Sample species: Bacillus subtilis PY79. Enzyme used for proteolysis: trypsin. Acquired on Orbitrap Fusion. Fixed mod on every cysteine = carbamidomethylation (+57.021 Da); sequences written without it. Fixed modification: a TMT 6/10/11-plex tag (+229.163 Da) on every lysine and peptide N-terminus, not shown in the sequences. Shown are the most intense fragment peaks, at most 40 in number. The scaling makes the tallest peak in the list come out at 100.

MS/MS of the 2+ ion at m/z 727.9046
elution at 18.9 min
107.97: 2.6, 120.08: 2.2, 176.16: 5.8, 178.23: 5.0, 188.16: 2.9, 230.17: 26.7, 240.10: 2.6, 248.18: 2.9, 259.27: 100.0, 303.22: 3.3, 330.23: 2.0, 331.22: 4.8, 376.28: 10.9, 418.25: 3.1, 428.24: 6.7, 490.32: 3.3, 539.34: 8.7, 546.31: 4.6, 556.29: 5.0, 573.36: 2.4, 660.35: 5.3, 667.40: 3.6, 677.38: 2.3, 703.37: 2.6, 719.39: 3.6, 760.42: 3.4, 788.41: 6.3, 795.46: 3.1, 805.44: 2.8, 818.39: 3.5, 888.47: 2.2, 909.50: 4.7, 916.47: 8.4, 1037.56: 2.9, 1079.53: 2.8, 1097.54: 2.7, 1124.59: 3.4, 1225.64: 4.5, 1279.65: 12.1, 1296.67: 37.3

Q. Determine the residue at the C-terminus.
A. Residue: lysine (K).

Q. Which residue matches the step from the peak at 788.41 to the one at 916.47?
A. The step is 128.06; glutamine (Q) has residue mass 128.06 and matches it.

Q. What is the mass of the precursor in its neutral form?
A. The value is 1453.795 Da, the product of (m/z − 1.00728) and 2.

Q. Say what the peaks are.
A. y1 (376.28), y2 (539.34), y3 (667.40), y4 (795.46), y5 (909.50), y6 (1037.56), y7 (1124.59), b1 (331.22), b2 (418.25), b3 (546.31), b4 (660.35), b5 (788.41), b6 (916.47), b7 (1079.53), a1 (303.22), a5 (760.42), a6 (888.47), precursor-NH3++ (719.39), whole tag (230.17)

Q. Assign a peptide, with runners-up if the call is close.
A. {"TSQNQQYK": "99%"}